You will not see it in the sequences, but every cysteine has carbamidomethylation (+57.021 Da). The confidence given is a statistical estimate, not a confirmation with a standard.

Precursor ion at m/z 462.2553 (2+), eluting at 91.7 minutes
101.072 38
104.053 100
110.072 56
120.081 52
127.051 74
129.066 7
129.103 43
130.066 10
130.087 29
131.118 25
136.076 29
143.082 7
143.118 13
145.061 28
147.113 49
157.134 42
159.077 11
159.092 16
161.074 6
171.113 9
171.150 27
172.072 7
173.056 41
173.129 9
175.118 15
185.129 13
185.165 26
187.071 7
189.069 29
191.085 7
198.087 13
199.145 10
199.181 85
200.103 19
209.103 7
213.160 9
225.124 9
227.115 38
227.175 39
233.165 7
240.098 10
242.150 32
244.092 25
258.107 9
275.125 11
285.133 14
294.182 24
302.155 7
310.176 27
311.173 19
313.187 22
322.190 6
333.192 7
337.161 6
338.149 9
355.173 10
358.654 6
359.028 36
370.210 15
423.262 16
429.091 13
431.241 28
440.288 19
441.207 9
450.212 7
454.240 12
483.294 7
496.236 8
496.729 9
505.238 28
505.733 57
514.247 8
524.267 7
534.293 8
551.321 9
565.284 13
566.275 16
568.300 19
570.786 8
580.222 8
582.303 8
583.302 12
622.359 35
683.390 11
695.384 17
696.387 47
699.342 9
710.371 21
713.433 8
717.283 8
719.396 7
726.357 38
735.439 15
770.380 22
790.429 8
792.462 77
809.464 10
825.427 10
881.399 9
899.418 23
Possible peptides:
1) MGLAQLYK (confidence 50%)
2) MGLAQIYK (confidence 50%)
Observed mass: 922.496 Da
Fragment matches (top candidate):
imm Q 101.07
imm M 104.05
y1-18 129.10
y1-17 130.09
imm Y 136.08
y1 147.11
a2 161.07
b2 189.07
int. GLA 242.15
b3 302.16
y2 310.18
int. LAQ 313.19
int. GLAQ 370.21
y3 423.26
y4-17 534.29
y4 551.32
y5 622.36
y6 735.44
y7 792.46

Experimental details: Sample details: organism: Gallus gallus; fraction: high-pH fraction 7. Peptides were produced with trypsin as the protease. Which instrument and fragmentation? Q Exactive and HCD.